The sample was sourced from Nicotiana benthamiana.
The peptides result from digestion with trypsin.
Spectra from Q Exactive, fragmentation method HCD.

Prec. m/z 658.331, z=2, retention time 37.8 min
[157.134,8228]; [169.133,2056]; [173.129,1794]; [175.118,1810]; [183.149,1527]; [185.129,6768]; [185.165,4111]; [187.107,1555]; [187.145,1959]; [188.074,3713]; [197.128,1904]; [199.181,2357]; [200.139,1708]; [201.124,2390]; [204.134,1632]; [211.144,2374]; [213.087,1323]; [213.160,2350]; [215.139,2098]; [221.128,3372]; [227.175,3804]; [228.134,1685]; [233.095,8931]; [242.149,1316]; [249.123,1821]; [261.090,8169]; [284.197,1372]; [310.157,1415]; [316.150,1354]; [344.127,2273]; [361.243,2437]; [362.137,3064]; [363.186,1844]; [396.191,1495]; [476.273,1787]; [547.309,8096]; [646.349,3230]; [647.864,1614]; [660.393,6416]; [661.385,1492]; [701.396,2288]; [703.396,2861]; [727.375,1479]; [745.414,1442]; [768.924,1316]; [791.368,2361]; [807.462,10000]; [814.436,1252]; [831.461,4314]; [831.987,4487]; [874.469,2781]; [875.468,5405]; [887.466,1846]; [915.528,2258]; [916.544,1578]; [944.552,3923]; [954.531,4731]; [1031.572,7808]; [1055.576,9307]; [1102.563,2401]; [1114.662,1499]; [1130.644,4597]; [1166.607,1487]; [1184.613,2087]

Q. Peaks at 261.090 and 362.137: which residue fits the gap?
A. The separation is 101.047, consistent with threonine (T) at residue mass 101.048.

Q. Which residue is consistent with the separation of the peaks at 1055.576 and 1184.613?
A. The spacing comes out at 129.037. That corresponds to glutamate (E), residue mass 129.043.

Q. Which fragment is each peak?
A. 361.243 y3, 547.309 y5, 660.393 y6, 807.462 y7, 954.531 y8, 1055.576 y9, 1184.613 y10, 261.090 b2, 362.137 b3, 1166.607 y10-H2O, 344.127 b3-H2O, 233.095 a2, 396.191 int TFF

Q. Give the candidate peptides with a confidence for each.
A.
  METFFLGETLK [high, 99%]
Another precursor seems to contribute: AIVSLQNLLSEK (2+), giving 185.129 b2, 284.197 b3, 363.186 y3, 476.273 y4, 703.396 y6, 831.461 y7, 1031.572 y9, 1130.644 y10